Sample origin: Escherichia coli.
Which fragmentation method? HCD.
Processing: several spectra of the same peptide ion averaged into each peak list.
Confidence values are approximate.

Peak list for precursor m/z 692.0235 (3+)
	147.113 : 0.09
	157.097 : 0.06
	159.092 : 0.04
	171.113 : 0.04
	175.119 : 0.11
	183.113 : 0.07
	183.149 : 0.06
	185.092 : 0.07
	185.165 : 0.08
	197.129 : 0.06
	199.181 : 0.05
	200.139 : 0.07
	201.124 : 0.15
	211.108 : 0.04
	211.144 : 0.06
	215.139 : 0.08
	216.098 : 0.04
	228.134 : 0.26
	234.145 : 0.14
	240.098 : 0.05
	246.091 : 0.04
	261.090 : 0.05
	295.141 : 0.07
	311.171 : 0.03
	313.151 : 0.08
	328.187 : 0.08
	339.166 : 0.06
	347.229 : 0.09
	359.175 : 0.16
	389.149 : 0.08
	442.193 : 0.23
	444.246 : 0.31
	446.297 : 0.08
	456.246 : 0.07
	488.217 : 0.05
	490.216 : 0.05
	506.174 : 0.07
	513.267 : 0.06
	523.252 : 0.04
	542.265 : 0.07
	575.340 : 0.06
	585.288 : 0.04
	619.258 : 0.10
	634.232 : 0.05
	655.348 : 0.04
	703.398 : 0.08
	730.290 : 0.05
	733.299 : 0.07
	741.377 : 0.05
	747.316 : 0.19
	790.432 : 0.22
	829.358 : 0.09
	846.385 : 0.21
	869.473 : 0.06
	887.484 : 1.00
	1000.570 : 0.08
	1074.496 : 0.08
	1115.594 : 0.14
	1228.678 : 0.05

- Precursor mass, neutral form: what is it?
  First m/z − 1.00728, then × 3: 2073.049 Da.

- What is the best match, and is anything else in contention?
  1) INMMEQVLDIPSQEVISK (99%)

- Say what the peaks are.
  y1 = 147.113; y2 = 234.145; y3 = 347.229; y4 = 446.297; y5 = 575.340; y6 = 703.398; y7 = 790.432; y8 = 887.484; y8^2 = 444.246; y9 = 1000.570; y10 = 1115.594; y11 = 1228.678; b2 = 228.134; b3 = 359.175; b4 = 490.216; b5 = 619.258; b6 = 747.316; b7 = 846.385; b9 = 1074.496; y4-17^2 = 215.139; y8-18 = 869.473; b2-17 = 211.108; b6-17 = 730.290; b7-17 = 829.358; a2 = 200.139; internal PS-28 = 157.097; internal IS-18 = 183.113; internal IP-28 = 183.149; internal PS = 185.092; internal IS = 201.124; internal IP = 211.144; internal SQ = 216.098; internal NM = 246.091; internal ME = 261.090; internal PSQ-18 = 295.141; internal PSQ = 313.151; internal VLD = 328.187; internal MEQ = 389.149; internal PSQE = 442.193; internal QVLD = 456.246; internal MEQV = 488.217; internal NMME = 506.174

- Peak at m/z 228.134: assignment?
  m/z 228.134 is due to b2, that is, the first 2 residues (IN), charge 1+.

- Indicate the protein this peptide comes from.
  Protein QmcA (qmcA, P0AA53), residues 59 to 76.